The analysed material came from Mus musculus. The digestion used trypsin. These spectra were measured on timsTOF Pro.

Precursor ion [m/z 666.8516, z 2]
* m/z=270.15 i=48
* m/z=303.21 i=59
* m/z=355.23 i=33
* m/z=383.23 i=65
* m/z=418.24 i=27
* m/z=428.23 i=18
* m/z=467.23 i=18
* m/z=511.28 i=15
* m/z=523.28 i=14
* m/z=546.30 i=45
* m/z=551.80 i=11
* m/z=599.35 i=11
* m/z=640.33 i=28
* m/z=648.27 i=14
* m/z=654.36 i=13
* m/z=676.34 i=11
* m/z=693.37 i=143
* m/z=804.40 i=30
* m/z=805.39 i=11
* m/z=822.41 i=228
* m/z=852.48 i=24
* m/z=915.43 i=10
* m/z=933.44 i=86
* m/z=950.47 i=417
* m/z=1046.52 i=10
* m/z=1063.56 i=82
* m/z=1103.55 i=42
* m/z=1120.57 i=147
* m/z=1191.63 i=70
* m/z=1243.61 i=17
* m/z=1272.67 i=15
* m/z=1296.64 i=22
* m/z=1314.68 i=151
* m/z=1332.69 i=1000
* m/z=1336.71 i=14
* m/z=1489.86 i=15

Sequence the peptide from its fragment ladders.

The neutral mass is 1331.689 Da for the 2+ precursor at m/z 666.8516.

Here is the y series, read from the C-terminus and starting from water plus a proton (19.018):
y2 303.21: +284.19 = a gap (could be K + R, in either order)
y3 418.24: +115.03 = D
y4 546.30: +128.06 = Q
y5 693.37: +147.07 = F
y6 822.41: +129.04 = E
y7 950.47: +128.06 = Q
y8 1063.56: +113.09 = L/I
y9 1120.57: +57.01 = G
Last y ion to MH+: 212.13 = residues left unassigned

b ladder, starting at 1.007 for a proton, read from the N-terminus:
b? 270.15: +269.14 = residues left unassigned
b? 383.23: +113.08 = L/I
b? 511.28: +128.05 = Q
b? 640.33: +129.05 = E

The steps fix <212.13>GLQEFQD<284.19>, where a mass stands for residues that they leave open. Any L could be I.

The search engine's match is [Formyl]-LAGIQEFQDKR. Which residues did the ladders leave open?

212.13: [Formyl]-LA, 212.116 by calculation
284.19: KR, 284.196 by calculation
Calculated mass 1331.683 Da; observed 1331.689 Da.

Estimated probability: 0.90
Peak identities: 270.15 = b3 | 303.21 = y2 | 355.23 = a4 | 383.23 = b4 | 418.24 = y3 | 467.23 = y7-NH3++ | 511.28 = b5 | 523.28 = y8-H2O++ | 546.30 = y4 | 640.33 = b6 | 676.34 = y5-NH3 | 693.37 = y5 | 804.40 = y6-H2O | 805.39 = y6-NH3 | 822.41 = y6 | 933.44 = y7-NH3 | 950.47 = y7 | 1046.52 = y8-NH3 | 1063.56 = y8 | 1103.55 = y9-NH3 | 1120.57 = y9 | 1191.63 = y10 | 1332.69 = prec